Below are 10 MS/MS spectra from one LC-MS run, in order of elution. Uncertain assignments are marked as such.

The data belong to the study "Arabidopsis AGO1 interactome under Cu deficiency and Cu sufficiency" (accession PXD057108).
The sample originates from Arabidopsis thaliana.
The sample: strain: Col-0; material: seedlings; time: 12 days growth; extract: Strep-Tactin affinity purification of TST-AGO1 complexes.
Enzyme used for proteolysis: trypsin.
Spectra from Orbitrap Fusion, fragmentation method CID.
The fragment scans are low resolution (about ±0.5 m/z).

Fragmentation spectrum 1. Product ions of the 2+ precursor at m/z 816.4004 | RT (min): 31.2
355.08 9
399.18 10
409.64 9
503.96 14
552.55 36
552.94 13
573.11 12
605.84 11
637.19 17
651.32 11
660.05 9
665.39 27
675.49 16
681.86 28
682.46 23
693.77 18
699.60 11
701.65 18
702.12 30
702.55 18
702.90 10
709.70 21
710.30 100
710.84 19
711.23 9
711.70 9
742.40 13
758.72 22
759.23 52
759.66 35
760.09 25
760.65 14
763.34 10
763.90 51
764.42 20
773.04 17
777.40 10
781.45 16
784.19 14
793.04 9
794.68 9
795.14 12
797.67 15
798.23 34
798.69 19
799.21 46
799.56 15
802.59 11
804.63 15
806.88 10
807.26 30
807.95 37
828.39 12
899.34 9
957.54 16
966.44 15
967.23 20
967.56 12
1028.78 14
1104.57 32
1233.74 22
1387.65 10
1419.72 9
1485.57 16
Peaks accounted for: 675.49 y6 | 804.63 y7 +E | 1104.57 y9 +HY | 552.94 y9 2+ | 1233.74 y10 +E | 681.86 y11 2+ +E | 1419.72 y12 +G | 710.30 y12 2+ | 759.66 y13 2+ +V | 399.18 b4 | 665.39 b6 +EH | 828.39 b7 +Y | 957.54 b8 +E | 1485.57 b13 | 807.26 prec-H2O 2+
Assignment: IVGEEHYETAQQ[Deamidated]VK - low / IVGEEHYETAQ[Deamidated]QVK - low
Organism: Arabidopsis thaliana | Observed mass: 1630.786 Da

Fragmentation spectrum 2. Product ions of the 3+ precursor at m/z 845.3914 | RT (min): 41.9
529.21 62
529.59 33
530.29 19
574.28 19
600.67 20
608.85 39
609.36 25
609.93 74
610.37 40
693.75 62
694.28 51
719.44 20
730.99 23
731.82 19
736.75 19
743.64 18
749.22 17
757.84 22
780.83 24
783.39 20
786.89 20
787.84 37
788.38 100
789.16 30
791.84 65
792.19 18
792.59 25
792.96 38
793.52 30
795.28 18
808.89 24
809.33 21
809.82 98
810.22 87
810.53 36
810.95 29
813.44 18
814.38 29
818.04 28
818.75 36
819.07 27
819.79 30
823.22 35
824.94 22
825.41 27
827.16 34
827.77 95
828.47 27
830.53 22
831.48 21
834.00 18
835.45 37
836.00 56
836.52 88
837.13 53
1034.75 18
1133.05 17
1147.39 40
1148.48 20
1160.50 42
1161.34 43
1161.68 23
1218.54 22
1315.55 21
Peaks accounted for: 749.22 y9 | 1218.54 y16 | 609.93 y16 2+ | 693.75 y18 2+ +PA | 1147.39 b10 | 574.28 b10 2+ | 1315.55 b12 +PA | 836.00 b17 2+ | 1148.48 b10 M+1
Assignment: SRTTDGWDDLPAPSGGGGGGGGSAVSSK picked at isotope +1 - low
Observed mass: 2533.152 Da (M+1 peak)

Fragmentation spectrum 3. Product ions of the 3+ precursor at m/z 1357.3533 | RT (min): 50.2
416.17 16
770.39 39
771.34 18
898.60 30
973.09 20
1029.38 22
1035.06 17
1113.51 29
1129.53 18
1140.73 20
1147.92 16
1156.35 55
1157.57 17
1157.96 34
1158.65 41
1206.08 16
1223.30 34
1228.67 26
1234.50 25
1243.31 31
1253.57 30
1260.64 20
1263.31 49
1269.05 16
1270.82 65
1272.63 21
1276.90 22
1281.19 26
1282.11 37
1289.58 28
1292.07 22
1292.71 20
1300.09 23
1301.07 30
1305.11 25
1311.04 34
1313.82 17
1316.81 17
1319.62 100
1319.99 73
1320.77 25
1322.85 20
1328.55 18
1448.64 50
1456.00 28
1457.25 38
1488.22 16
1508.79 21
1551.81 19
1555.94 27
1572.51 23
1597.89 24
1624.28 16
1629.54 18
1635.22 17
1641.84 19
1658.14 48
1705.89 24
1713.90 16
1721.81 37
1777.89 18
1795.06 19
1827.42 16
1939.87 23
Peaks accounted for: 416.17 y3 +LQR | 770.39 y6 +QLL | 898.60 y7 +Q | 1157.96 y9 +QM | 1270.82 y10 +I | 1319.62 y21 2+ | 1658.14 y27 2+ | 1721.81 y28 2+ +Q | 1827.42 b30 2+ | 1140.73 y9-NH3 | 1508.79 y12-H2O | 1263.31 b21-H2O 2+ | 771.34 y6 M+1
Assignment: EQQLQQSQHPQVSQQQQQQQQQQIQMQQLLLQR picked at isotope +1 - moderate / EQQ[Deamidated]LQQSQHPQVSQQQQQQQQQQIQMQQLLLQR - very low / EQ[Deamidated]QLQQSQHPQVSQQQQQQQQQQIQMQQLLLQR - very low
Observed mass: 4069.038 Da (M+1 peak)

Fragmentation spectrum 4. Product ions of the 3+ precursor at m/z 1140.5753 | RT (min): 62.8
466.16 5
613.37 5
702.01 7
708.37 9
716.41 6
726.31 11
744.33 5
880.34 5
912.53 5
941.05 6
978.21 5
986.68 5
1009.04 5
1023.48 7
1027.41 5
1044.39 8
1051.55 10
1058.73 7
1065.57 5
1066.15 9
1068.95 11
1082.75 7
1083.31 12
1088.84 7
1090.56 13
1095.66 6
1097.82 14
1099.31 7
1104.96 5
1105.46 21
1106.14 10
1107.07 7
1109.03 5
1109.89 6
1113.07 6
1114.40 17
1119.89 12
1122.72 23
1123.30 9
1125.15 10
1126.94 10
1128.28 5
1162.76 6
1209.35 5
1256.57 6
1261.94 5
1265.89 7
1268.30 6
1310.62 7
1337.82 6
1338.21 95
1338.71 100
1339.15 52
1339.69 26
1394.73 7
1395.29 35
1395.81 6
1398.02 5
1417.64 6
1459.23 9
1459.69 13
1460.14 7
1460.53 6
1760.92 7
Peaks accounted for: 941.05 y17 2+ | 1097.82 y21 2+ | 1338.71 y26 2+ | 1395.29 y27 2+ +L | 1459.69 y28 2+ +E | 744.33 b7 | 1009.04 b20 2+ | 1114.40 b22 2+ +PL | 726.31 b7-H2O | 1162.76 b23-H2O 2+ | 716.41 a7
Assignment: TLSSLELPSSLPVASGQSVYPLDGGSSSEN[Deamidated]QRR - very low / TLSSLELPSSLPVASGQSVYPLDGGSSSENQRR picked at isotope +1 - very low / TLSSLELPSSLPVASGQSVYPLDGGSSSENQ[Deamidated]RR - very low
Observed mass: 3418.704 Da

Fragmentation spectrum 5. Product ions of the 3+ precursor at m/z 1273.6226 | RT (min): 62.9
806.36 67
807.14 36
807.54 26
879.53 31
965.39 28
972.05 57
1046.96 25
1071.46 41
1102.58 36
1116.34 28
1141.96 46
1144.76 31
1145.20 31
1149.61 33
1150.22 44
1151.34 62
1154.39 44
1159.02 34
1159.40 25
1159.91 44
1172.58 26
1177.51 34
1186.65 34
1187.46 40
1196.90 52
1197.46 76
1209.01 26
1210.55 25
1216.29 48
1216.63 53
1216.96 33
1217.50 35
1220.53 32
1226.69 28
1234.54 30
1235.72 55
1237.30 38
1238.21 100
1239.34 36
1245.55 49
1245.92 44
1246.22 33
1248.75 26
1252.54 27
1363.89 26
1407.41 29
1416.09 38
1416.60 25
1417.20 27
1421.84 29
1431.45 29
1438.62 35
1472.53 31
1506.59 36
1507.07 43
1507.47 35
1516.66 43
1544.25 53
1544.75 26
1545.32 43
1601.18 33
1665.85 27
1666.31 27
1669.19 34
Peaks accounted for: 806.36 y7 | 972.05 y18 2+ | 1102.58 y20 2+ +C[Carbamidomethyl]T | 1159.91 y21 2+ +N | 1216.29 y22 2+ +L | 1416.09 y26 2+ | 1544.25 y29 2+ +GAQ | 1601.18 y30 2+ +L | 1235.72 y34 3+ | 1669.19 b31 2+ | 1252.54 y12-NH3 | 1407.41 y26-H2O 2+
Assignment: IFVEELGAQESALLNC[Carbamidomethyl]TPKEDFGGGHPDPNLTYAK picked at isotope +1 - low / IFVEELGAQESALLN[Deamidated]C[Carbamidomethyl]TPKEDFGGGHPDPNLTYAK - very low
Observed mass: 3817.846 Da (M+1 peak)

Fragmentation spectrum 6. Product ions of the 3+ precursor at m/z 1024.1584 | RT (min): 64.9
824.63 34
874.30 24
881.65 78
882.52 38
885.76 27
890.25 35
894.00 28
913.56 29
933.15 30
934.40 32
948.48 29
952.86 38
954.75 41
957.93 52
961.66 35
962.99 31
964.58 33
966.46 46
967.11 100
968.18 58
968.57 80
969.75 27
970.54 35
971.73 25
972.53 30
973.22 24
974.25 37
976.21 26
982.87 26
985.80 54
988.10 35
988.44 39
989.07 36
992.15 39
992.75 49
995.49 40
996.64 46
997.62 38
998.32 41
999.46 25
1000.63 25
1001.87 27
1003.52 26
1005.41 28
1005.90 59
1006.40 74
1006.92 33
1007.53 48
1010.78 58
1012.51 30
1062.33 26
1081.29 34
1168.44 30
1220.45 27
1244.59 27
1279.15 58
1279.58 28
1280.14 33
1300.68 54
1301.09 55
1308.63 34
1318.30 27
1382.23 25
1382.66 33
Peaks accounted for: 1308.63 y11 | 995.49 y17 2+ | 881.65 b15 2+ | 1244.59 b22 2+ | 1300.68 b23 2+ +I | 1382.23 b24 2+ +Y | 1005.41 b8-H2O
Assignment: MYQTEQELGTEIKPIPSNIDQAIYC[Carbamidomethyl]Q picked at isotope +1 - low
Observed mass: 3069.453 Da (M+1 peak)

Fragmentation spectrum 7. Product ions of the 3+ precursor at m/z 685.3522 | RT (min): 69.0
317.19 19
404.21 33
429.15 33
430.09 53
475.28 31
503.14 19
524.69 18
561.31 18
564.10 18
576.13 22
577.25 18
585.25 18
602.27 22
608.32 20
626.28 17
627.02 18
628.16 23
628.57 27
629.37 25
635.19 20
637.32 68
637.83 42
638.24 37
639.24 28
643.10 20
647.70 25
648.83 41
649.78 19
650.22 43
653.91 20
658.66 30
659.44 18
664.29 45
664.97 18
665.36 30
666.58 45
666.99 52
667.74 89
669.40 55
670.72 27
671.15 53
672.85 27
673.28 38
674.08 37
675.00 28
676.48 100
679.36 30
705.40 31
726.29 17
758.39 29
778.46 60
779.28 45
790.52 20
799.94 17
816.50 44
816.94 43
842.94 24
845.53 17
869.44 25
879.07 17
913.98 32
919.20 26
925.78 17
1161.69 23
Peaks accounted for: 317.19 y3 +AAR | 404.21 y4 +S | 705.40 y7 +ETA | 758.39 b8 | 816.50 b16-H2O 2+ | 475.28 y5 or b5 | 679.36 prec-H2O 3+
Assignment: AAGFQALVQFTDVETASAAR picked at isotope +1 - moderate
Observed mass: 2053.035 Da (M+1 peak)

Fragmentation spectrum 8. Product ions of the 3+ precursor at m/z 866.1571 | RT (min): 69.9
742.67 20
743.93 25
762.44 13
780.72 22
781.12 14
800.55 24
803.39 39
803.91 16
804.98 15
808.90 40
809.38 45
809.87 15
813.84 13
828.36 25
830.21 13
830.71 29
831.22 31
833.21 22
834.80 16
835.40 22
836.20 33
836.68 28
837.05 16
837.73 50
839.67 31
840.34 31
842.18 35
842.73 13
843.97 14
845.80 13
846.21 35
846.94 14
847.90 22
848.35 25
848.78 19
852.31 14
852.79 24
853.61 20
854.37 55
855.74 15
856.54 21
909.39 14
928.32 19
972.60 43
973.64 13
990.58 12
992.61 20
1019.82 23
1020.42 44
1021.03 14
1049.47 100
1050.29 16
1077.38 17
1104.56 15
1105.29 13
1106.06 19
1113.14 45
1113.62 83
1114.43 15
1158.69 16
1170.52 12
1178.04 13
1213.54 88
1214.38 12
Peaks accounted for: 762.44 y7 | 972.60 y9 +PI | 1158.69 y11 +DA | 743.93 y14 2+ +SLK | 800.55 y15 2+ +L | 836.20 y16 2+ +A | 928.32 y18 2+ +LA | 1049.47 y20 2+ +NQ | 1113.14 y21 2+ +Q | 1213.54 y23 2+ +SI | 809.38 y23 3+ | 854.37 b8 | 973.64 y9 M+1
Assignment: VASIQNQLAALSLKDAPIIGSFNPK picked at isotope +1 - very high
Modifications: none | Theoretical neutral mass: 2594.4432 Da | Matched intensity: 31% | Observed mass: 2595.449 Da (M+1 peak) | Residues whose order the peaks leave open: V1-A2, S3-I4, N6-Q7, S12-K14, D15-A16, P17-I18, I19-K25

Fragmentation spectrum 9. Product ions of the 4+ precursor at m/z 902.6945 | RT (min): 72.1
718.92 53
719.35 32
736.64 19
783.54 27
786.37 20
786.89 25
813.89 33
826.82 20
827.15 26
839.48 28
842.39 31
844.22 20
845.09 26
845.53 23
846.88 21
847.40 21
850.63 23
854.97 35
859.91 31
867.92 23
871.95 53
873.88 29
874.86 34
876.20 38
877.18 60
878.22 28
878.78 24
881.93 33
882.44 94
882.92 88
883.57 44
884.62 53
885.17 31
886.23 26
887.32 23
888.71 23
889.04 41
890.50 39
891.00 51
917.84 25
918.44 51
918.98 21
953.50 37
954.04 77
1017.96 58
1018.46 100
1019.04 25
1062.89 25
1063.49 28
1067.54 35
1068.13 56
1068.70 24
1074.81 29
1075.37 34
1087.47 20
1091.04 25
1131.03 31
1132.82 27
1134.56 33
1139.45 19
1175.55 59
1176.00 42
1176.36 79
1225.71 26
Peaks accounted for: 1175.55 y10 | 783.54 y13 2+ +QFN[Deamidated] | 918.44 y16 2+ +AAQ | 954.04 y17 2+ +A | 1018.46 y18 2+ +E | 1068.13 y19 2+ +V | 1132.82 y20 2+ +E | 1176.36 y21 2+ +S | 1225.71 y22 2+ +V | 786.37 b15 2+
Assignment: SRGFGFVTMSSVSEVEAAAQQFN[Deamidated]GYELDGRPLR picked at isotope +1 - moderate / SRGFGFVTMSSVSEVEAAAQQFNGYELDGRPLR picked at isotope +2 - very low
Observed mass: 3606.749 Da (M+1 peak)

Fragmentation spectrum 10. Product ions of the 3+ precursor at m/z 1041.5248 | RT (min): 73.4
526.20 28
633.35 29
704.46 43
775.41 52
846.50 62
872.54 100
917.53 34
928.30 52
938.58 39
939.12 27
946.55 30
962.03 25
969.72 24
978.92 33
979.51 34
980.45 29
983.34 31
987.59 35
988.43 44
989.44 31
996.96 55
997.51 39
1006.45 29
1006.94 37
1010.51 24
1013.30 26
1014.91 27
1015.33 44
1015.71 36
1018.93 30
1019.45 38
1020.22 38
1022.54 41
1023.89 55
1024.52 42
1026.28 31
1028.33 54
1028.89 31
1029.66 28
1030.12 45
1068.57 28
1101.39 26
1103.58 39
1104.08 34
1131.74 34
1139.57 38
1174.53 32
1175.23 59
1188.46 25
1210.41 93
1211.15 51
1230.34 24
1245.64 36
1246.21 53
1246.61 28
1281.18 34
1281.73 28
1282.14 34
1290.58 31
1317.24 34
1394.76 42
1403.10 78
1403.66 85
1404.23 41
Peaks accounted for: 633.35 y7 | 704.46 y8 +A | 775.41 y9 +A | 846.50 y10 +A | 917.53 y11 +A | 988.43 y12 +A | 526.20 b5 | 996.96 b23 2+ | 1103.58 b26 2+ +AAA | 1174.53 b28 2+ +AA | 1210.41 b29 2+ +A | 1245.64 b30 2+ +A | 1281.18 b31 2+ +A | 1403.10 b34 2+ +ATA | 989.44 y12 M+1
Assignment: QSNPVPPSTPSSASSAAAAAAAAAAAAAAAAATAATK - low
Observed mass: 3121.553 Da